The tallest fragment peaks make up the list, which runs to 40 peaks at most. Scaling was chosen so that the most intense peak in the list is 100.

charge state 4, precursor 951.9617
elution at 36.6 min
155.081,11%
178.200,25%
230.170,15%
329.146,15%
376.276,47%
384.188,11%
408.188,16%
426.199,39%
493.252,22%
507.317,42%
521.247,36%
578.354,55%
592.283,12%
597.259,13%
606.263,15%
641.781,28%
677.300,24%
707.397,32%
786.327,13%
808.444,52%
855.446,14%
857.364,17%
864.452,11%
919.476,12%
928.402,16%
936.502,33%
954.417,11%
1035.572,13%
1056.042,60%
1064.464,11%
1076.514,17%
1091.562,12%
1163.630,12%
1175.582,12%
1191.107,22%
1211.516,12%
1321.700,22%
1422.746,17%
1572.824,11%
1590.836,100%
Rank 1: SSGPPPPSGSSGSEAAAGAAAPASQHPATGTGAVQTEAMK[TMT6plex] (strong)
Modifications: a TMT 6/10/11-plex tag on K40 | Molecular formula: C155[13C]4H255N46[15N]O59S | Bonds covered: 18 of 39 | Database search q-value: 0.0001 | Observed mass: 3803.818 Da | Stretches of unproven order: S1-P4, P6-E14, G18-A20, P22-Q25, P27-A28, G30-T31, G32-A33
Marked peaks:
internal GP	155.081
whole tag	230.170
b4+	329.146
y1+	376.276
internal PASQ	384.188
b5-H2O+	408.188
b5+	426.199
y2+	507.317
internal PASQH	521.247
y3+	578.354
y4+	707.397
y5+	808.444
y15-H2O++	855.446
y15++	864.452
y6-NH3+	919.476
y6+	936.502
y7+	1035.572
y19++	1056.042
b13-H2O+	1064.464
y20++	1091.562
y9+	1163.630
y23++	1191.107
b14+	1211.516
y11+	1321.700
y12+	1422.746
y14-H2O+	1572.824
y14+	1590.836

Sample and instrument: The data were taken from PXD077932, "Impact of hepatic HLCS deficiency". The sample was taken from Mus musculus. Peptides were generated by digestion with trypsin. The measurements used Orbitrap Fusion Lumos as the mass spectrometer and HCD for fragmentation.